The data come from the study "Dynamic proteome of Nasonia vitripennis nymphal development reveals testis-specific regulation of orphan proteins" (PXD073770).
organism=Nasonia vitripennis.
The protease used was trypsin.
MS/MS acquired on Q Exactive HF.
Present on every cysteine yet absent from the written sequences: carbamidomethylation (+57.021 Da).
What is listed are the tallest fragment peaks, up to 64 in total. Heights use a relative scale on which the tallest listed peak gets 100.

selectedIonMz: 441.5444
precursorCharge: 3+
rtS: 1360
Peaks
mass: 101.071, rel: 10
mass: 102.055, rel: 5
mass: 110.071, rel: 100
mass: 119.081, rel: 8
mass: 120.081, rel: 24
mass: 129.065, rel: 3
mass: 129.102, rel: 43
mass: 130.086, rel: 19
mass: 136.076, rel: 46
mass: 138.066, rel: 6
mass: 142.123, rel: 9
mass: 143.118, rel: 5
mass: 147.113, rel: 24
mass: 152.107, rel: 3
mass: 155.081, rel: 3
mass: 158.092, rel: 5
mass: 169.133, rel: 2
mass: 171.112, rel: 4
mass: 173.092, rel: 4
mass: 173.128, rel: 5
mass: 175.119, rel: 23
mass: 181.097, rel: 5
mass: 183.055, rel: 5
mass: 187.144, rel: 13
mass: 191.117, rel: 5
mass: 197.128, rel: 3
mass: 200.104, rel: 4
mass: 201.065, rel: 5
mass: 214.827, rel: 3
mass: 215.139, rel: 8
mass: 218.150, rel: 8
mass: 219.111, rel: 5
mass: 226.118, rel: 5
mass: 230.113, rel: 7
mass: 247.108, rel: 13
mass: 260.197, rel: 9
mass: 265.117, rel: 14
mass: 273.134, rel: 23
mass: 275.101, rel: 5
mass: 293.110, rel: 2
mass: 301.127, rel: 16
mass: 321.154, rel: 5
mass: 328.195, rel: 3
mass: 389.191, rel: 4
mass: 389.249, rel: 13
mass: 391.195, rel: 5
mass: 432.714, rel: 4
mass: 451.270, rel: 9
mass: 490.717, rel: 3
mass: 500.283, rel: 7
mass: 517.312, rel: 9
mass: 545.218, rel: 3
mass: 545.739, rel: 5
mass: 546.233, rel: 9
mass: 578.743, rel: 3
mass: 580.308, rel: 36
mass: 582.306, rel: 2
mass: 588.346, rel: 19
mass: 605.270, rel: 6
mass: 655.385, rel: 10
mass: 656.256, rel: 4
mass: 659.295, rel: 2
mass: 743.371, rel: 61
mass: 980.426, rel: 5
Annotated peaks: 147.11 y1; 218.15 y2; 980.43 y8; 490.72 y8 2+; 605.27 y10 2+; 215.14 b2; 129.10 y1-H2O; 130.09 y1-NH3; 545.74 y9-H2O 2+; 546.23 y9-NH3 2+; 197.13 b2-H2O; 187.14 a2; 101.07 immonium Q
Rank 1: LTQADKDDW(+31.99)AK, very low, 35% / something else, medium, 65%
Precursor neutral mass: 1321.611 Da